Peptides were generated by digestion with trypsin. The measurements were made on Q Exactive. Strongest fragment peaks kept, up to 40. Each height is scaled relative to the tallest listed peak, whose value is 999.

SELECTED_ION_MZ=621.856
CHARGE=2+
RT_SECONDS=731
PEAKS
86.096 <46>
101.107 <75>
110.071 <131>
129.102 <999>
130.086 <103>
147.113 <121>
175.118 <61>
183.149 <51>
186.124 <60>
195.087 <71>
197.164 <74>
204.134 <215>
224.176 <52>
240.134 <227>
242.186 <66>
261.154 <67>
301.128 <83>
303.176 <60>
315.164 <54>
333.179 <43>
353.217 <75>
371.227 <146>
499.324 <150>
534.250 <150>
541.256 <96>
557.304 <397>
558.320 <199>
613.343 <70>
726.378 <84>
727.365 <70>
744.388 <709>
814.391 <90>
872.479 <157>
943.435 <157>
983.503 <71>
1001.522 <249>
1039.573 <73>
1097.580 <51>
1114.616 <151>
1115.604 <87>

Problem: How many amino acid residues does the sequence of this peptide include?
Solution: Number of residues: 11.

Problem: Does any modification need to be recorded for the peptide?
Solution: Modifications to report: none.

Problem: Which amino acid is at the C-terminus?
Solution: Lysine (K).

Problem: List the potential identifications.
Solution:
- KLEKPISNEGK, probability 99%

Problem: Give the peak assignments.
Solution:
| m/z | ion |
|---|---|
| 147.113 | y1 |
| 204.134 | y2 |
| 333.179 | y3 |
| 534.250 | y5 |
| 744.388 | y7 |
| 872.479 | y8 |
| 1001.522 | y9 |
| 1114.616 | y10 |
| 242.186 | b2 |
| 371.227 | b3 |
| 499.324 | b4 |
| 1039.573 | b9 |
| 129.102 | y1-H2O |
| 130.086 | y1-NH3 |
| 186.124 | y2-H2O |
| 315.164 | y3-H2O |
| 726.378 | y7-H2O |
| 727.365 | y7-NH3 |
| 983.503 | y9-H2O |
| 1097.580 | y10-NH3 |
| 224.176 | b2-H2O |
| 353.217 | b3-H2O |
| 101.107 | a1 |
| 613.343 | p-NH3++ |
| 86.096 | immonium L/I |

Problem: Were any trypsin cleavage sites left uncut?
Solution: The chain stayed uncut after K1, which makes 1.

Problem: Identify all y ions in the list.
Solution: y1, y2, y3, y5, y7, y8, y9 and y10.

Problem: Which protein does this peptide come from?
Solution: Calreticulin (MEDL_18512, A0A8S3R7D4), residues 79 to 89; it is shared, with other genes numbering 1.